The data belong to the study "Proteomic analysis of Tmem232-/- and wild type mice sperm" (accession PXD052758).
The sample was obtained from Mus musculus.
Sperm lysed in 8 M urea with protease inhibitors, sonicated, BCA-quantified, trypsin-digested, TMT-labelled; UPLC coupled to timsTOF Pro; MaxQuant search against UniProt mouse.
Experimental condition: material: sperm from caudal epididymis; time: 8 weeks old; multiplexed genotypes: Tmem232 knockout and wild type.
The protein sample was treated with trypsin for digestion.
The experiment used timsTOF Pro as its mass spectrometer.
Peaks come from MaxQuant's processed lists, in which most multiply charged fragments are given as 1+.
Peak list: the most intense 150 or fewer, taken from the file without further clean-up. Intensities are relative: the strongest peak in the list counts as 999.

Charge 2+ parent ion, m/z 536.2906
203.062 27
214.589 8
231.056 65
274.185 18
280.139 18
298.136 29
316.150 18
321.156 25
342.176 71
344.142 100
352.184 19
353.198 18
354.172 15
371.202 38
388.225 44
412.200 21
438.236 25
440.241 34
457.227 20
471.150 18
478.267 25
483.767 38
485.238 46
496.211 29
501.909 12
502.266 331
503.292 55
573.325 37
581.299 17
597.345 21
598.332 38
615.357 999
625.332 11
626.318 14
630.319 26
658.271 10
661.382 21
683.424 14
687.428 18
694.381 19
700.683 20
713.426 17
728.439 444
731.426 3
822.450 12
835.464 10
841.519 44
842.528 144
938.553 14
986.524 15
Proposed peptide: DDLLLNNVR - 0.99
PTMs: none | Formula: C45H78N14O16 | Mass error: -5.0 ppm | Explained intensity: 74% | Bonds covered: 6 of 8 | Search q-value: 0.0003 | From protein: ATP-dependent (S)-NAD(P)H-hydrate dehydratase (Naxd, Q9CZ42) | Protein positions: 153-161 | Order not fixed by the main ion series: V8-R9
Matched peaks:
m/z 274.185: y2
m/z 388.225: y3
m/z 502.266: y4
m/z 615.357: y5
m/z 728.439: y6
m/z 841.519: y7
m/z 231.056: b2
m/z 344.142: b3
m/z 457.227: b4
m/z 371.202: y3-NH3
m/z 485.238: y4-NH3
m/z 598.332: y5-NH3
m/z 938.553: y8-H2O
m/z 203.062: a2
m/z 316.150: a3
m/z 342.176: internal LNN